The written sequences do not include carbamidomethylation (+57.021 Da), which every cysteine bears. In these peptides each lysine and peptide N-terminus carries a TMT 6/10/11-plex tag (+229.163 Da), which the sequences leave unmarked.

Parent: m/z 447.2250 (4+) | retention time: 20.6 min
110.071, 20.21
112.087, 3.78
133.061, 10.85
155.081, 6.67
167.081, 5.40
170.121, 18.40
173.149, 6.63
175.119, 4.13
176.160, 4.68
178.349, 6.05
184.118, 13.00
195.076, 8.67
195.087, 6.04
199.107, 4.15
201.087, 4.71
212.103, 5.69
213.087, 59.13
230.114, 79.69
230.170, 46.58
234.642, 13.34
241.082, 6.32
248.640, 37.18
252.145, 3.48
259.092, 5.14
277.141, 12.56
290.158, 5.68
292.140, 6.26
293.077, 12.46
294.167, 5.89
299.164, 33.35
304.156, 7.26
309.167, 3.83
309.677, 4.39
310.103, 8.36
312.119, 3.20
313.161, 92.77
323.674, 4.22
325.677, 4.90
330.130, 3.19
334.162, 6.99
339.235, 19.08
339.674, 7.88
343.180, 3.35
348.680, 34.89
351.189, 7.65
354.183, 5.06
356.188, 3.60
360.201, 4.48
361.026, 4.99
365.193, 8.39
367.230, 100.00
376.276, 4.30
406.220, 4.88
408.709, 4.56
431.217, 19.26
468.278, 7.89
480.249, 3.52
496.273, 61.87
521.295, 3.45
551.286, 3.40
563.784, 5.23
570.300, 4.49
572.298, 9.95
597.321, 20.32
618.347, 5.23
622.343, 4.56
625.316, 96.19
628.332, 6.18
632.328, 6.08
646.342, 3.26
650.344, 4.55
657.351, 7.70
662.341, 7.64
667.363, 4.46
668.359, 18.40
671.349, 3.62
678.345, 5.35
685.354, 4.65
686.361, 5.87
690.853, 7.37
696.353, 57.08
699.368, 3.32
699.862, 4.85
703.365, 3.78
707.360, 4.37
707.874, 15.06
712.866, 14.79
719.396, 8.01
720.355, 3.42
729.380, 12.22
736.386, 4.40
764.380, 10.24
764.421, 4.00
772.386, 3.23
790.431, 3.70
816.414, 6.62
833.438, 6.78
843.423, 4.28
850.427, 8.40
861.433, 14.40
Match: HEEAPGHRPTTNPN (confidence 0.99)
Modified residues: only the fixed ones
Monoisotopic mass: 1784.8757 Da
Precursor error: -2.7 ppm
Explained intensity: 69%
Bond coverage: 9 of 13
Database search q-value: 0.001
Termini: one end was not made by the enzyme
Order taken from the database: P5-G6, H7-R8, P9-T10, T11-N12
What each peak is:
b1	367.230
b3	625.316
b3++	313.161
y2	230.114
b2	496.273
y2-NH3	213.087
b4	696.353
cleaved tag	230.170
b2++	248.640
b4++	348.680
a3	597.321
immonium H	110.071
a1	339.235
a4	668.359
b11-H2O++	712.866
b1++	184.118
y1	133.061
b8++	572.298
b6	850.427
a2	468.278
b4-H2O++	339.674
internal-GHR	351.189
b10-H2O++	662.341
b3-H2O++	304.156
internal-PG	155.081
internal-EE-H2O	241.082
internal-PGH	292.140
internal-GH	195.087
internal-HR	294.167
y2-H2O	212.103
b4-H2O	678.345
b8-NH3++	563.784
internal-EE	259.092
internal-EA	201.087
internal-PT	199.107
immonium R-NH3	112.087
b10++	671.349
internal-PGHRPT	646.342
internal-EEA-H2O	312.119
internal-EEA	330.130

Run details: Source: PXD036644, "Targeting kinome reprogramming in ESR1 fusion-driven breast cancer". The study's record names Homo sapiens and Mus musculus. Sample conditions: material: patient-derived xenograft tumor; clinical group: ER-positive breast cancer; fraction: 04. Proteolysis: trypsin. Acquired on LTQ Orbitrap with HCD.